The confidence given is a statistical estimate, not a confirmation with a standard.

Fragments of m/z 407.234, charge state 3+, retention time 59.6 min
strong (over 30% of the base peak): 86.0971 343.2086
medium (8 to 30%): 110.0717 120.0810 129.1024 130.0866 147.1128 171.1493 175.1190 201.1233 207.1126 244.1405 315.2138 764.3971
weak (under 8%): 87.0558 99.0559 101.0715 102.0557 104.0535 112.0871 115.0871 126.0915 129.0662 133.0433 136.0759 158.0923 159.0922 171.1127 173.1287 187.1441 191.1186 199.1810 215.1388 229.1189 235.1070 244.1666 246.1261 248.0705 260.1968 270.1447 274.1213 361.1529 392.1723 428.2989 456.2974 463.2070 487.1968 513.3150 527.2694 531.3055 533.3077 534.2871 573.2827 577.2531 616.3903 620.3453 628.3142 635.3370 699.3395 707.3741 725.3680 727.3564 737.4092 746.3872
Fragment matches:
- 86.10: immonium L/I
- 112.09: immonium R-NH3
- 129.10: y1-H2O+
- 130.09: y1-NH3+
- 133.04: immonium C(cam)
- 147.11: y1+
- 171.11: int(IG)
- 187.14: y3++
- 244.14: b2+
- 246.13: int(C[Carbamidomethyl]L-CO)
- 248.07: int(SC[Carbamidomethyl])
- 260.20: y2+
- 274.12: int(C[Carbamidomethyl]L)
- 315.21: a3+
- 343.21: b3+
- 361.15: int(SC[Carbamidomethyl]L)
- 428.30: a4+
- 456.30: b4+
- 513.32: b5+
- 533.31: y4+
- 620.35: y5+
- 707.37: y6+
- 746.39: y7-H2O+
- 764.40: y7+
Rank 1: RSVIGSSC[Carbamidomethyl]LIK
Confidence: firm
Mods: carbamidomethylation on C8
Formula: C51H94N16O16S
Calculated mass: 1218.6754 Da
Explained intensity: 64%
Bond coverage: 9 of 10
Protein: Translation initiation factor eIF2B subunit gamma (EIF2B3, Q9NR50)
Precursor neutral mass: 1218.680 Da
Stretches of unproven order: R1-S2

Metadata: Organism(s): Homo sapiens. Enzyme used for proteolysis: trypsin. MS2 fragmentation method: HCD.